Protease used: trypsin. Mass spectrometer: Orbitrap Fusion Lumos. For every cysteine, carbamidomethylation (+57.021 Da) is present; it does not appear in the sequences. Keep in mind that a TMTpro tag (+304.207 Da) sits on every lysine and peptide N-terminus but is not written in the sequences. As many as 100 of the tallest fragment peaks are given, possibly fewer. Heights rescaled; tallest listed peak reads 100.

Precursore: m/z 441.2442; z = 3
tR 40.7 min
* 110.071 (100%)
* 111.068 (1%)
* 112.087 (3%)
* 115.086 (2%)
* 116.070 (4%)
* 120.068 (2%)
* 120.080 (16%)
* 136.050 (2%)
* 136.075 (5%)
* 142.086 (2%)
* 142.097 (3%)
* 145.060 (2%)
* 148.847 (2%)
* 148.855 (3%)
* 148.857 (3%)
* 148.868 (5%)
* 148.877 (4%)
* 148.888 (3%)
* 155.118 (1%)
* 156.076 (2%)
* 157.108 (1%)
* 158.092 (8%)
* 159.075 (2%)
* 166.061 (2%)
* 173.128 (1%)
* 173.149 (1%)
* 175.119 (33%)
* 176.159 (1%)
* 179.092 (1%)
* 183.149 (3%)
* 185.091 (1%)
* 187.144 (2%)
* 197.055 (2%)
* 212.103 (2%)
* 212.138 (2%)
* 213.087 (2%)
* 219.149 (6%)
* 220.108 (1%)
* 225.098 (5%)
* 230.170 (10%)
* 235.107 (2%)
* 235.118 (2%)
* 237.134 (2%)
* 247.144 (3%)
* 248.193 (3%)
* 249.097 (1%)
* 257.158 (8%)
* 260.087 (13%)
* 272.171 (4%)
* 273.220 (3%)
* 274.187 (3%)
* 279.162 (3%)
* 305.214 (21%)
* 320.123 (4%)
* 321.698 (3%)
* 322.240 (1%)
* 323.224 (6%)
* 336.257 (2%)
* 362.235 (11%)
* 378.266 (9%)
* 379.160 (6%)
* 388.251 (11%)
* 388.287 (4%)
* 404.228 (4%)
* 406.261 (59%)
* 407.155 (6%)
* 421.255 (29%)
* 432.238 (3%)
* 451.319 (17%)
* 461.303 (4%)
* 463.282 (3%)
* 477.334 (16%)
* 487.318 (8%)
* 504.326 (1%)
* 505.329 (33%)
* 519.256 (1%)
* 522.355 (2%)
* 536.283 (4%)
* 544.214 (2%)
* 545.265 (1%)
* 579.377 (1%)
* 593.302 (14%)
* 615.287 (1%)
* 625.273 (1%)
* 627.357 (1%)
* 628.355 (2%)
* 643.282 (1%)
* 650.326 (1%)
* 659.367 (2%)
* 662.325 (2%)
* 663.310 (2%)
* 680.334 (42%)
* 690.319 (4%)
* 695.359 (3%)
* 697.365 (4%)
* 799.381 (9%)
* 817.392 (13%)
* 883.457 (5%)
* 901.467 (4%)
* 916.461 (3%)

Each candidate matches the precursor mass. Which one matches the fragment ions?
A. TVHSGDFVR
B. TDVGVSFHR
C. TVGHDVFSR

A.

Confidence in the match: near certain
Peaks accounted for: 175.119: y1; 274.187: y2; 421.255: y3; 536.283: y4; 593.302: y5; 680.334: y6; 817.392: y7; 916.461: y8; 406.261: b1; 505.329: b2; 321.698: b3++; 901.467: b6; 157.108: y1-H2O; 158.092: y1-NH3; 257.158: y2-NH3; 404.228: y3-NH3; 519.256: y4-NH3; 662.325: y6-H2O; 663.310: y6-NH3; 799.381: y7-H2O; 487.318: b2-H2O; 883.457: b6-H2O; 378.266: a1; 477.334: a2; 145.060: int SG; 219.149: int FV-CO; 225.098: int HS; 237.134: int VH; 247.144: int FV; 260.087: int SGD; 320.123: int GDF; 407.155: int SGDF; 110.071: imm(H); 112.087: imm(R-NH3); 120.080: imm(F); 305.214: tag ion